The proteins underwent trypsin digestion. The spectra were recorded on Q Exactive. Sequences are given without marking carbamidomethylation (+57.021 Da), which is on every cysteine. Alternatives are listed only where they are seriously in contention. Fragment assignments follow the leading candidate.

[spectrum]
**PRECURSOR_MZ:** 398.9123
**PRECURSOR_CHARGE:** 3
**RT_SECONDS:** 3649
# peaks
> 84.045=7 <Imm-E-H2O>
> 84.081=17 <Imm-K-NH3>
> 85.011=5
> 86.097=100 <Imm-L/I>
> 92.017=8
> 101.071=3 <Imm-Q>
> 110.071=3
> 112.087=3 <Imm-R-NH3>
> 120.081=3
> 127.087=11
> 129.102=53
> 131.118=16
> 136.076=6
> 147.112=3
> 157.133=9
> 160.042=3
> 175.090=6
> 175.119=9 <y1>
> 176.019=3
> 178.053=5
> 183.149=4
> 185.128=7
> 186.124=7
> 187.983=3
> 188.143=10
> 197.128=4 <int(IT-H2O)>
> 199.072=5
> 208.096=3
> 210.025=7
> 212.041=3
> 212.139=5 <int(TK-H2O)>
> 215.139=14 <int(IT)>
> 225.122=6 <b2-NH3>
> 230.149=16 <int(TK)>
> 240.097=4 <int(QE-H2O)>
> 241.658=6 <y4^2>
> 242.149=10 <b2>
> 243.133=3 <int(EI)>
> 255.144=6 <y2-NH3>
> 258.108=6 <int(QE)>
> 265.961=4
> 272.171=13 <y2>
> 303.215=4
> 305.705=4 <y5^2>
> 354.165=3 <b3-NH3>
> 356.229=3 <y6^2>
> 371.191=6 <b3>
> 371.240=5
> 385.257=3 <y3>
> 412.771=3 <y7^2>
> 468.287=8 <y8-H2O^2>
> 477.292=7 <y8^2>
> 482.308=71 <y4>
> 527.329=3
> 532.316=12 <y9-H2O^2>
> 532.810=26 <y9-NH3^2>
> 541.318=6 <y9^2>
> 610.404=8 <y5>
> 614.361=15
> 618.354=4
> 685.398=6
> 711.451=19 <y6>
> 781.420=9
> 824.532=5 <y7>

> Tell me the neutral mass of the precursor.
The neutral mass is 1193.715 Da, from (m/z − 1.00728) × 3.

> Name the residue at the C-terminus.
R, arginine.

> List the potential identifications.
LQEITKPLPR (prob. 99%)

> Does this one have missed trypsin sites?
None.

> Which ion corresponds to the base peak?
m/z 86.097 is identified as Imm-L/I, representing the immonium ion of leucine or isoleucine.

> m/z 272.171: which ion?
You are looking at y2 at m/z 272.171, which corresponds to the last 2 residues (PR), charge 1+.

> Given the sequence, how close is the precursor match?
Referenced to the computed m/z of 398.9117, the error is +1.6 ppm.